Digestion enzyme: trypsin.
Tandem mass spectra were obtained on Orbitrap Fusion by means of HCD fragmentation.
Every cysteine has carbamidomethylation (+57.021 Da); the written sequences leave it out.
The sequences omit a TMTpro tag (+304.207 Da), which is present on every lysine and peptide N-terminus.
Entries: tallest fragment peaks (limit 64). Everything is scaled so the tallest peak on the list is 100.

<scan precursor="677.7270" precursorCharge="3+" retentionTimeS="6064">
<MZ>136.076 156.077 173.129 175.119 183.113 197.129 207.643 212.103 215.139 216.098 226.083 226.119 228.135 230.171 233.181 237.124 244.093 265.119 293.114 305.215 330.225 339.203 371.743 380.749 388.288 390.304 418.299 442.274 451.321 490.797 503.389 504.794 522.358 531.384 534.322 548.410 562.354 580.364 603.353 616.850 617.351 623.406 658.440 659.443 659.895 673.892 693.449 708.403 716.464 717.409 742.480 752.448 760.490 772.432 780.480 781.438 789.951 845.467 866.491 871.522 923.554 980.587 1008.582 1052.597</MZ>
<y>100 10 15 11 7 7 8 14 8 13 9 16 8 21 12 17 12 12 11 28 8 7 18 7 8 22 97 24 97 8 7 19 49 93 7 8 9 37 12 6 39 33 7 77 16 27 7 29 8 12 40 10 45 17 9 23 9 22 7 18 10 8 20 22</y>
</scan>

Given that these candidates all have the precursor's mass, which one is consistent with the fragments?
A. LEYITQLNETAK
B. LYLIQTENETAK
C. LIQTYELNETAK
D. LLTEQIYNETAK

The peptide is LIQTYELNETAK (C).

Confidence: firm
Fragment matches: 136.076: imm. Y; 216.098: internal NE-CO; 226.083: internal NE-H2O; 228.135: internal LN; 237.124: internal TY-CO; 244.093: internal NE; 265.119: internal TY; 293.114: internal YE; 305.215: cleaved tag; 390.304: a1; 418.299: b1; 451.321: y1; 503.389: a2; 522.358: y2; 531.384: b2; 623.406: y3; 659.443: b3; 742.480: b4-H2O; 752.448: y4; 760.490: b4; 866.491: y5; 923.554: b5; 1052.597: b6